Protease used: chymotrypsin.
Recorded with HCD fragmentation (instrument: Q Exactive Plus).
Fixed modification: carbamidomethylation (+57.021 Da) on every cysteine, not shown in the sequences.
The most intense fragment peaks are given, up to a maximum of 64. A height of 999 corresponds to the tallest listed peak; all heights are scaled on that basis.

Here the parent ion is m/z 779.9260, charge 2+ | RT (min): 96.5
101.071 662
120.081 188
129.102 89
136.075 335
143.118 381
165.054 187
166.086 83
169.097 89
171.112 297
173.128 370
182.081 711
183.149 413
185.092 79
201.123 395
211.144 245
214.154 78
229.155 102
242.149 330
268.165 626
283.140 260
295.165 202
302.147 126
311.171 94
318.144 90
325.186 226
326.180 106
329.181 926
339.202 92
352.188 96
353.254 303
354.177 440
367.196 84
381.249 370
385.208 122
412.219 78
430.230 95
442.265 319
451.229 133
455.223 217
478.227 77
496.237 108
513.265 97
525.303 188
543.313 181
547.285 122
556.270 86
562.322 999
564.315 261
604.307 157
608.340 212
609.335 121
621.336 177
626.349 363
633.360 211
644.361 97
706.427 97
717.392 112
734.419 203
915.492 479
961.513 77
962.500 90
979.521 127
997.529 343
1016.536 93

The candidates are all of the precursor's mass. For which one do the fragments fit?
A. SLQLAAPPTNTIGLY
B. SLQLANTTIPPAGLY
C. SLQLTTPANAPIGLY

Selected: C, SLQLTTPANAPIGLY. For the b and y ions, the match counts are 6 for A, 6 for B and 13 for C.

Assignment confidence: 0.99
Matched peaks:
ion	m/z
y1	182.081
y2	295.165
y3	352.188
y5	562.322
y6	633.360
y9	915.492
y10	1016.536
b2	201.123
b3	329.181
b4	442.265
b5	543.313
b6	644.361
b10	997.529
b3-H2O	311.171
b5-H2O	525.303
b6-H2O	626.349
b10-H2O	979.521
a2	173.128
IG-CO internal	143.118
PA internal	169.097
IG internal	171.112
PI-CO internal	183.149
PI internal	211.144
LQ-CO internal	214.154
LQ internal	242.149
PIG internal	268.165
PAN internal	283.140
APIG internal	339.202
PANA internal	354.177
PIGL internal	381.249
PANAP internal	451.229
PANAPI internal	564.315
Imm-Q	101.071
Imm-Y	136.075